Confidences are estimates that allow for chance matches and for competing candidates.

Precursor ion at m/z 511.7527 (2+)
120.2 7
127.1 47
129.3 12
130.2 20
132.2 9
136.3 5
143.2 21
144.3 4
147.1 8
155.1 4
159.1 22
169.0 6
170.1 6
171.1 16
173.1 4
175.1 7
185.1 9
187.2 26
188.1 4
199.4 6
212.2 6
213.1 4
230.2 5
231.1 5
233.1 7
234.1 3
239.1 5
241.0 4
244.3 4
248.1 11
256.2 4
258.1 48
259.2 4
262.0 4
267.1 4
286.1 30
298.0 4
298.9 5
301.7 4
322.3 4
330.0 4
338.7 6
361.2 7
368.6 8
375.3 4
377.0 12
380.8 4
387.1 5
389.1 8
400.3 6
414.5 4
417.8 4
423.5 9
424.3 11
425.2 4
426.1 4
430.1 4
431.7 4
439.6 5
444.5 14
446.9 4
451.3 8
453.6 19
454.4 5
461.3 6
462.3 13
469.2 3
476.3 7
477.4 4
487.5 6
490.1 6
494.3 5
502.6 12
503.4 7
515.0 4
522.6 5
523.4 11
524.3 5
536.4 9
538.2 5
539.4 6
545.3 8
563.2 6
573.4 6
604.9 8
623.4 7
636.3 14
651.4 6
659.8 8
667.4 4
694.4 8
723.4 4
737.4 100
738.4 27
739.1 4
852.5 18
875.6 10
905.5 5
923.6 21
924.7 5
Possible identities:
- VWTC[Carbamidomethyl]DLTK [99%]
Molecular formula: C45H71N11O14S
Theoretical neutral mass: 1021.4903 Da
Precursor error: +0.6 ppm
Share of listed intensity explained: 37%
Cleavages seen: 7 of 7
Protein's organism: Methylorubrum extorquens
Neutral mass: 1021.491 Da
Order taken from the database: none
Peak annotations:
130.2  y_1-17
147.1  y_1
159.1  imm(W)
248.1  y_2
258.1  a_2
286.1  b_2
361.2  y_3
387.1  b_3
462.3  y_7(2+)
476.3  y_4
502.6  prec-18(2+)
636.3  y_5
737.4  y_6
738.4  y_6+i
905.5  y_7-18
923.6  y_7
924.7  y_7+i

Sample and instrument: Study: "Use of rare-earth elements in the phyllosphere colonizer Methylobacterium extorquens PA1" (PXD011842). Sample organism: Methylorubrum extorquens PA1. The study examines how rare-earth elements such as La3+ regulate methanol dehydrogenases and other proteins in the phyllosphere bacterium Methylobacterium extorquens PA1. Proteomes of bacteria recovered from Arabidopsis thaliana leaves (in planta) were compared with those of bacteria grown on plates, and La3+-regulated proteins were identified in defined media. Conditions of this sample: strain: PA1; material: bacterial cells. Proteolysis was carried out with trypsin. Spectra were acquired by HCD fragmentation; the instrument was Orbitrap Fusion. Fragment masses are of low resolution, good to about 0.5 m/z.